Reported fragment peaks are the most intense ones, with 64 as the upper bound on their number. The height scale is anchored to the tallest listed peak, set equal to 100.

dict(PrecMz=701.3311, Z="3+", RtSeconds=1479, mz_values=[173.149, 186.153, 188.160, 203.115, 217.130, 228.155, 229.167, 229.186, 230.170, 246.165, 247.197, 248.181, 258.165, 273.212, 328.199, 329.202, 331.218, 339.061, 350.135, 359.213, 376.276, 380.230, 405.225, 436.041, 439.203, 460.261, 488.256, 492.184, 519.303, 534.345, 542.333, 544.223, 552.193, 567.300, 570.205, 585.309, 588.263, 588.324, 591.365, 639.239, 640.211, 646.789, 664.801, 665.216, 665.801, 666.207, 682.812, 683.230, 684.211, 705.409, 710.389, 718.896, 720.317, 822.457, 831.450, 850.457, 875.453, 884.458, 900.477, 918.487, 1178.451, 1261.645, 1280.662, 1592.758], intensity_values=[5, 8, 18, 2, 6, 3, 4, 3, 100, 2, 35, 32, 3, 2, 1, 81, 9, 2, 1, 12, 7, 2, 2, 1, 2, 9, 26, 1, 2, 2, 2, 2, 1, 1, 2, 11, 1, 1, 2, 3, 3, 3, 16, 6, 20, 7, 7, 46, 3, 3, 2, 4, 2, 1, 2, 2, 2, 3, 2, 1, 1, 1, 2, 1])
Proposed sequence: (+229.16)-EEPPPARS(+79.97)GS(+79.97)GGGSAK(+229.16)
Confidence: 99%
PTMs: a TMT 6/10/11-plex tag on the N-terminus, phosphorylation on S8, phosphorylation on S10 and a TMT 6/10/11-plex tag on K16
Elemental formula: C76[13C]8H140N22[15N]2O34P2
Precursor error: +3.2 ppm
Backbone bonds with an ion: 8 of 15
Species: Homo sapiens
Stretches of unproven order: P4-A6, R7-S10, S14-A15
Marked peaks:
376.276: y1
534.345: y3
591.365: y4
705.409: y6
359.213: b1
488.256: b2
585.309: b3
850.457: b6
831.450: y8-H3PO4
567.300: b3-H2O
331.218: a1
460.261: a2
822.457: a6
230.170: intact tag

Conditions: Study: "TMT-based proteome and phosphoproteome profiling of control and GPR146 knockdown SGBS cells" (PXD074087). The sample analysed here came from Homo sapiens. Recorded for this sample: strain: SGBS; material: preadipocyte cells; extract: TiO2-enriched phosphopeptides; multiplexed conditions: control and GPR146 knockdown, 3 replicates each. Protein cleavage by trypsin. Note that the data were acquired on Orbitrap Fusion Lumos with HCD fragmentation.